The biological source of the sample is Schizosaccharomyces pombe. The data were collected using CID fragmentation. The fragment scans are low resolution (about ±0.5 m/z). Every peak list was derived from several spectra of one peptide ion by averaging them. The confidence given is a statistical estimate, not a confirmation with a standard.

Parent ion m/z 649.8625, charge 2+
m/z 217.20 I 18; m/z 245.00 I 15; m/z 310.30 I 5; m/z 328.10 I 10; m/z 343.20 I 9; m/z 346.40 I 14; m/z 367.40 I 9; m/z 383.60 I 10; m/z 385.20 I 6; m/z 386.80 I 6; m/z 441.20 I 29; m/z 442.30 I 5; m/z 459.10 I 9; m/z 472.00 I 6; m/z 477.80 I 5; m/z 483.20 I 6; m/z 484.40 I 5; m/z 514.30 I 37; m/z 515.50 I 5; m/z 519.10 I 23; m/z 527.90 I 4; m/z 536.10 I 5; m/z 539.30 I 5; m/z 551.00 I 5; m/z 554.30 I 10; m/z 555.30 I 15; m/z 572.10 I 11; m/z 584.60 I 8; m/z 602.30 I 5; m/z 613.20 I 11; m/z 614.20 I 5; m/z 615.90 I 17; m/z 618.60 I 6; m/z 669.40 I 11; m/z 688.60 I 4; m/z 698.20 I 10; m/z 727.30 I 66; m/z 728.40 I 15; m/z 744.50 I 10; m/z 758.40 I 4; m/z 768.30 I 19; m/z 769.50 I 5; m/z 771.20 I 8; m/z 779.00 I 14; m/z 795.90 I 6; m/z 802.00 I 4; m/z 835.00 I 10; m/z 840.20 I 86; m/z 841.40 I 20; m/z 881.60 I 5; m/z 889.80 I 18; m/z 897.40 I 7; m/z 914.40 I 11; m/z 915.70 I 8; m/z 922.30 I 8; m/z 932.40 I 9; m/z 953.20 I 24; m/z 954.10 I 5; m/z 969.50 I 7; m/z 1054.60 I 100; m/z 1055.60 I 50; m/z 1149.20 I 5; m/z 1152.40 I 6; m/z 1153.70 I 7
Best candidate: MITILNVFGYK (99%)
Calculated mass: 1297.7104 Da
Intensity explained: 62%
Fragment matches:
a2	217.20
b2	245.00
y2	310.30
b3-H2O	328.10
b4-H2O	441.20
b4-H2O iso1	442.30
b4	459.10
y4	514.30
y9++	527.90
b5-H2O	554.30
b5	572.10
y5	613.20
y5 iso1	614.20
y6	727.30
y6 iso1	728.40
b7-NH3	768.30
y7	840.20
b8-H2O	914.40
b8	932.40
y8	953.20
y8 iso1	954.10
y9	1054.60
y9 iso1	1055.60
b10	1152.40